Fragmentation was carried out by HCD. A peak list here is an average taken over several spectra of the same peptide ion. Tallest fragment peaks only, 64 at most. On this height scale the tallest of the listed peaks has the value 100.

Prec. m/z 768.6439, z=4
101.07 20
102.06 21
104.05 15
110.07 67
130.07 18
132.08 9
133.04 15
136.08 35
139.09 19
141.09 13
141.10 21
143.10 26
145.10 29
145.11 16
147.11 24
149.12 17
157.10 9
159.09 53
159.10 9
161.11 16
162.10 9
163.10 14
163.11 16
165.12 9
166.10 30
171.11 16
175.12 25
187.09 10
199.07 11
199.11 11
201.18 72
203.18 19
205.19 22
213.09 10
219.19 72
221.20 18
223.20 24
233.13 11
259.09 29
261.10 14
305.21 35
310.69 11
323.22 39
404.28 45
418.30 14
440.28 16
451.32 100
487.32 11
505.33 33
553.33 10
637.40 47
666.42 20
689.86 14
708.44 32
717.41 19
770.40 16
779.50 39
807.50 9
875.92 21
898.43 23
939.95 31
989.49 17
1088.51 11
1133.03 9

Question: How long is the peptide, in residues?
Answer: Number of residues: 21.

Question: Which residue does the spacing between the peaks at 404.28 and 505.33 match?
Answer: The observed gap, 101.05, agrees with the residue mass of threonine (T), 101.05.

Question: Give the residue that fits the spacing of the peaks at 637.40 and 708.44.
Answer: The difference is 71.04, which corresponds to alanine (A), residue mass 71.04.

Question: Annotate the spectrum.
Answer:
y1 +K[iTRAQ8plex]	451.32
y2 +W	637.40
y3 +A	708.44
y4 +V	807.50
b1 +[iTRAQ8plex]-V	404.28
b2 +T	505.33
b4 +PN[Deamidated]	717.41
b9(2+)	689.86
b12(2+) +PC[Carbamidomethyl]D	875.92
b13(2+) +Q	939.95
b14(2+) +V	989.49
b17(2+) +ESA	1133.03
y2-NH3(2+)	310.69
b2-H2O	487.32
b16-H2O(2+)	1088.51
Q immonium	101.07
E immonium	102.06
M immonium	104.05
C(cam) immonium	133.04
W immonium	159.09
whole tag	305.21

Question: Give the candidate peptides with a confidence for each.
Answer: [iTRAQ8plex]-VTPN[Deamidated]MSTWRPC[Carbamidomethyl]DQVESAVAWK[iTRAQ8plex] [secure, 99%]

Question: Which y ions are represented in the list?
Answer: y1, y2, y3 and y4.

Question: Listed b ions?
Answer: b1, b2, b4, b9, b12, b13, b14 and b17.